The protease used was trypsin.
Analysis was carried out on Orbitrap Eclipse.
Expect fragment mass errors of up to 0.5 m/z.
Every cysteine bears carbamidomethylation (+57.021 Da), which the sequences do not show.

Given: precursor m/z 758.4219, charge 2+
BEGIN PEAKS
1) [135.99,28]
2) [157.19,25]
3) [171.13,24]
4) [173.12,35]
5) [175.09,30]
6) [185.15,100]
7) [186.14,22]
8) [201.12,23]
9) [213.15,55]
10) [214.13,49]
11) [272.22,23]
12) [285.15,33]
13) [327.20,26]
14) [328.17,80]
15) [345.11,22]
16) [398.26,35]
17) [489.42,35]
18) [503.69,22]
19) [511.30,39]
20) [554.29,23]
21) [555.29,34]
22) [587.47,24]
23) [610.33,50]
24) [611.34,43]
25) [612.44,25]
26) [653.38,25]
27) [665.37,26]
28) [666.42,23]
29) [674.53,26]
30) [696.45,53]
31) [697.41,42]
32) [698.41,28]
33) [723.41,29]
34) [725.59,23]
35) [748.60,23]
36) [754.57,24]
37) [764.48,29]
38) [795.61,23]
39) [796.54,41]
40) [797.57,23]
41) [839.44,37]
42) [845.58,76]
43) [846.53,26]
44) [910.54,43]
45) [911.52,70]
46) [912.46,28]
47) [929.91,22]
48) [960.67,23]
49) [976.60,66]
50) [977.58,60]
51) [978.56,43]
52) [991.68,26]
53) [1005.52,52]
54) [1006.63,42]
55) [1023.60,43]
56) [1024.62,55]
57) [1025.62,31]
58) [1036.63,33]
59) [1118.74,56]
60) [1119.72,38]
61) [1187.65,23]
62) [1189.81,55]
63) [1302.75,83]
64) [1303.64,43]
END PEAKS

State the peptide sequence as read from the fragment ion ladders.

The neutral mass of the precursor (m/z 758.4219, 2+) is 1514.829 Da.

y fragments, read from the C-terminus, starting with one water and one proton (19.018):
y1 175.09: +156.07 = R
y2 272.22: +97.13 = P
y? 748.60: +476.38 = residues left unassigned
y? 845.58: +96.98 = P
y? 1005.52: +159.94 = C(+57.02)
y? 1118.74: +113.22 = L/I
y? 1189.81: +71.07 = A
y? 1302.75: +112.94 = L/I
Final y -> MH+: 213.09 = a gap that fits G + R, or N + V (order open)

b-ion ladder, read starting at the N-terminus, from a single proton (1.007):
b? 327.20: +326.19 = a mass that would fit Y + Y
b? 398.26: +71.06 = A
b? 511.30: +113.04 = L/I

Sequence with mass gaps: [gap 213.09]LALCP[gap 476.38]PR. Leu and Ile weigh the same, so both are written L.

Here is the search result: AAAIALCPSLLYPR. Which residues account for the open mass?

The gap of 213.09 is AAA, calculated 213.111.
The gap of 476.38 is SLLY, calculated 476.263.
The whole peptide comes to 1514.828 Da, against 1514.829 measured.

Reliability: 99%
What each peak is: 135.99 immonium Y, 157.19 y1-H2O, 175.09 y1, 272.22 y2, 327.20 b4, 398.26 b5, 511.30 b6, 653.38 b7-H2O, 748.60 y6, 845.58 y7, 846.53 y7 13C, 1005.52 y8, 1006.63 y8 13C, 1118.74 y9, 1119.72 y9 13C, 1189.81 y10, 1302.75 y11, 1303.64 y11 13C